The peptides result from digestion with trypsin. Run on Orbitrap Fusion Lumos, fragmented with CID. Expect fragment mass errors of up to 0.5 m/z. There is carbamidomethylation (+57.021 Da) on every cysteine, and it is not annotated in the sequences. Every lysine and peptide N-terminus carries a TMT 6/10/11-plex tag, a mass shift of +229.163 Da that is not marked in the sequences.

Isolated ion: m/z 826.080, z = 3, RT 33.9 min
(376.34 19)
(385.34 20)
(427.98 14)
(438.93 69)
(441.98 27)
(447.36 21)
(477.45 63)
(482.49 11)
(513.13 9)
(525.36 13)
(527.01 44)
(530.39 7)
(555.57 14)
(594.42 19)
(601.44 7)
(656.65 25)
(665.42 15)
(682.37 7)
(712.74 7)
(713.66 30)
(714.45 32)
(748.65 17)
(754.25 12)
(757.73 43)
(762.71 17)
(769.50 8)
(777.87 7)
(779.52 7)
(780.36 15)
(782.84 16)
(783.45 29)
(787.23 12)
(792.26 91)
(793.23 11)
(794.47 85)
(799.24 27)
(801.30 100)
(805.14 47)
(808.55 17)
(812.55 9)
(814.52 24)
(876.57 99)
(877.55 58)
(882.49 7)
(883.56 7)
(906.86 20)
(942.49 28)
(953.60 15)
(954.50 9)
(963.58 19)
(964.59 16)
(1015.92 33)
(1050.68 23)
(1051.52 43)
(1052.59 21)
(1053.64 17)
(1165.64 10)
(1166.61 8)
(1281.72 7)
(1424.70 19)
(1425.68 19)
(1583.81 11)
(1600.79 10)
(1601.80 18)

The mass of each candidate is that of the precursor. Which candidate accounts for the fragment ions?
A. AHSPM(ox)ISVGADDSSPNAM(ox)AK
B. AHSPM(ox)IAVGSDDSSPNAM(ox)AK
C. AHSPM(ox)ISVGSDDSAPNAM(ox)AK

AHSPM(ox)IAVGSDDSSPNAM(ox)AK, labeled B. Tally of matched b and y ions: 24 for A, 31 for B and 18 for C.

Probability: 0.99
Peaks accounted for:
376.34,y1
447.36,y2
594.42,y3
665.42,y4
779.52,y5
876.57,y6
438.93,y6^2
963.58,y7
482.49,y7^2
1050.68,y8
1165.64,y9
1424.70,y12
712.74,y12^2
762.71,y13^2
525.36,b3
769.50,b5
385.34,b5^2
882.49,b6
441.98,b6^2
953.60,b7
477.45,b7^2
527.01,b8^2
555.57,b9^2
656.65,b11^2
757.73,b13^2
1600.79,b14
801.30,b14^2
906.86,b16^2
1015.92,b18^2
748.65,b13-H2O^2
792.26,b14-H2O^2
877.55,y6 iso1
954.50,b7 iso1
1166.61,y9 iso1
1425.68,y12 iso1